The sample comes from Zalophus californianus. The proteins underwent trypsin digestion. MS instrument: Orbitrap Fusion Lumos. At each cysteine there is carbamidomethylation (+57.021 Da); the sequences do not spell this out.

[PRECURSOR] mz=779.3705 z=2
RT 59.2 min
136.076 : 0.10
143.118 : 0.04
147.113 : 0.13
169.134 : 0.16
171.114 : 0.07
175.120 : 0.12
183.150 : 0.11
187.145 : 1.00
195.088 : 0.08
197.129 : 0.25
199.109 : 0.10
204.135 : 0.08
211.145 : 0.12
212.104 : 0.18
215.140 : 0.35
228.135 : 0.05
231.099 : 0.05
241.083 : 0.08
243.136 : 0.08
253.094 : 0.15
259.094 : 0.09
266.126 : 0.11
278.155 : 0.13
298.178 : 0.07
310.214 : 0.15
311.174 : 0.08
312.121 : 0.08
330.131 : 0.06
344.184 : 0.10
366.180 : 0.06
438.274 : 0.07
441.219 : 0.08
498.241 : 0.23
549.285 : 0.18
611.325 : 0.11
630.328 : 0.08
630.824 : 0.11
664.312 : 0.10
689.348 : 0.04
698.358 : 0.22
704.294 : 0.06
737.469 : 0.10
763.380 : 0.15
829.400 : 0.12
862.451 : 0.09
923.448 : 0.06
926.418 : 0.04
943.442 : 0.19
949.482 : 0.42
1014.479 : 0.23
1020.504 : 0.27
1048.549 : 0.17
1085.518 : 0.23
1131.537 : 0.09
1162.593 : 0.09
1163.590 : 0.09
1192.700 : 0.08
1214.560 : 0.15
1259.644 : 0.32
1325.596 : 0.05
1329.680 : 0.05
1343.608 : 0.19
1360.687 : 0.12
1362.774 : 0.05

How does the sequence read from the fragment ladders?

The precursor ion at m/z 779.3705 carries charge 2+, so its neutral mass is 1556.726 Da.

Here is the y series, read from the C-terminus and starting from water plus a proton (19.018):
y1 147.113: +128.095 = K
y2 278.155: +131.042 = M
y3 441.219: +163.064 = Y
y4 498.241: +57.022 = G
y5 611.325: +113.084 = L/I
y6 698.358: +87.033 = S
y7 829.400: +131.042 = M
y8 943.442: +114.042 = N
y9 1014.479: +71.037 = A
y10 1085.518: +71.039 = A
y11 1214.560: +129.042 = E
y12 1343.608: +129.048 = E
From the last y ion up to MH+: 214.13 = a gap that could be L/I + T

Beginning at a proton (1.007), read the b ions from the N-terminus:
b2 215.140: +214.133 = a gap that could be L/I + T
b3 344.184: +129.044 = E

Result: <214.133>EEAANMSLGYMK, incomplete where a mass is shown. Leu and Ile weigh the same, so both are written L.

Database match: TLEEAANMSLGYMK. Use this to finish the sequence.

TL weighs 214.132, for the gap of 214.133.
The peptide's calculated mass is 1556.721 Da.

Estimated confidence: firm, 99%
Peak labels: 147.113 = y1 | 278.155 = y2 | 441.219 = y3 | 498.241 = y4 | 611.325 = y5 | 698.358 = y6 | 829.400 = y7 | 943.442 = y8 | 1014.479 = y9 | 1085.518 = y10 | 1214.560 = y11 | 1343.608 = y12 | 215.140 = b2 | 344.184 = b3 | 926.418 = y8-NH3 | 1325.596 = y12-H2O | 197.129 = b2-H2O | 187.145 = a2 | 143.118 = internal-LG-CO | 171.114 = internal-LG | 231.099 = internal-EE-CO | 241.083 = internal-EE-H2O | 243.136 = internal-LE | 259.094 = internal-EE | 312.121 = internal-EEA-H2O | 330.131 = internal-EEA | 136.076 = imm. Y